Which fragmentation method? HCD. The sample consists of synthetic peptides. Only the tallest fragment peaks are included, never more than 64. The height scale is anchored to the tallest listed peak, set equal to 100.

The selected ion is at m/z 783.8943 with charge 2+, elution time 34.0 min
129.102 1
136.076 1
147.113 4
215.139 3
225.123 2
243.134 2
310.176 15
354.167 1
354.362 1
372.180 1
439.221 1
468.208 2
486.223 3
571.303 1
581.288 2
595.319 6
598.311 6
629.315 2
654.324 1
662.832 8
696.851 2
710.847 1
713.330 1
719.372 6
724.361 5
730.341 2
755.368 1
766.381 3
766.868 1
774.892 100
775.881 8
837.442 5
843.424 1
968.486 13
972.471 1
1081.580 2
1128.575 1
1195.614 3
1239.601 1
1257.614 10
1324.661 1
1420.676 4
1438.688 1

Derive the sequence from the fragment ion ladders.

Charge 2+ and m/z 783.8943 put the neutral mass of the precursor at 1565.774 Da.

From a start of water plus a proton (19.018), the y ions read from the C-terminal end:
y1 147.113: +128.095 = K
y2 310.176: +163.063 = Y
y3 439.221: +129.045 = E
y4 595.319: +156.098 = R
y5 724.361: +129.042 = E
y6 837.442: +113.081 = L/I
y7 968.486: +131.044 = M
y8 1081.580: +113.094 = L/I
y9 1195.614: +114.034 = N
y10 1324.661: +129.047 = E
Taking the last y ion from MH+ leaves 242.12 = a gap consistent with E + L/I, or K + N, or N + Q

b series, N-terminal residue first, counted from a proton (1.007):
b2 243.134: +242.127 = a gap consistent with E + L/I, or K + N
b3 372.180: +129.046 = E
b4 486.223: +114.043 = N
b6 730.341: +244.118 = a gap consistent with F + P, or L/I + M
b7 843.424: +113.083 = L/I
b8 972.471: +129.047 = E
b9 1128.575: +156.104 = R
b10 1257.614: +129.039 = E
b11 1420.676: +163.062 = Y
The gap from the last b ion to the whole peptide (MH+, less water) is 128.09, which corresponds to K

These steps get as far as <gap 242.127>ENLMLEREYK, leaving the gaps open. I and L are not distinguished.

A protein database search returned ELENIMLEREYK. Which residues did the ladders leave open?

242.127 = EL (calculated 242.127)
Calculated mass 1565.776 Da; observed 1565.774 Da.

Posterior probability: 99%
Labelled peaks: 129.10 y1-H2O; 136.08 imm. Y; 147.11 y1; 215.14 a2; 225.12 b2-H2O; 243.13 b2; 310.18 y2; 354.17 b3-H2O; 372.18 b3; 439.22 y3; 468.21 b4-H2O; 486.22 b4; 581.29 b5-H2O; 595.32 y4; 598.31 y9²⁺; 629.32 b10²⁺; 654.32 y10-NH3²⁺; 662.83 y10²⁺; 710.85 b11²⁺; 719.37 y11²⁺; 724.36 y5; 730.34 b6; 774.89 parent-H2O²⁺; 837.44 y6; 843.42 b7; 968.49 y7; 972.47 b8; 1081.58 y8; 1128.58 b9; 1195.61 y9; 1239.60 b10-H2O; 1257.61 b10; 1324.66 y10; 1420.68 b11